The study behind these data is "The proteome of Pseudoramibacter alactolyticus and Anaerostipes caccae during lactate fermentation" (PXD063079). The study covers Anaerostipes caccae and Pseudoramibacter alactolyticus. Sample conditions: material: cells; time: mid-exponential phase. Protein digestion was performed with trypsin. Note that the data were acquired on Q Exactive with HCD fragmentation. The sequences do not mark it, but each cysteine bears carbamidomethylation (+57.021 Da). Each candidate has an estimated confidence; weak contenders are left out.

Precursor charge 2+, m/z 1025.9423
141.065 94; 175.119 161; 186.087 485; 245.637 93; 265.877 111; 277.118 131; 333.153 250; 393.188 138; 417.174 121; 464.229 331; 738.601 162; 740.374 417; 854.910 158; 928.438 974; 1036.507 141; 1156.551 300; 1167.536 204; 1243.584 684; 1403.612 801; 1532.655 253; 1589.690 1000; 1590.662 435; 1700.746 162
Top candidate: ANFEGECSEVGMYLAMSR
Estimated confidence: 99%
Modifications: only the fixed ones | Molecular formula: C85H131N23O30S3 | Mass error: +5.2 ppm | Explained intensity: 78% | Bond coverage: 12 of 17 | Order not shown by the fragments: A1-N2, E9-V10, G11-M12, Y13-L14, M16-S17
What each peak is:
y14: 1589.690
y8: 928.438
y12: 1403.612
y11: 1243.584
b2: 186.087
y6: 740.374
y4: 464.229
y10: 1156.551
y13: 1532.655
b3: 333.153
y1: 175.119
y3: 393.188
int FE: 277.118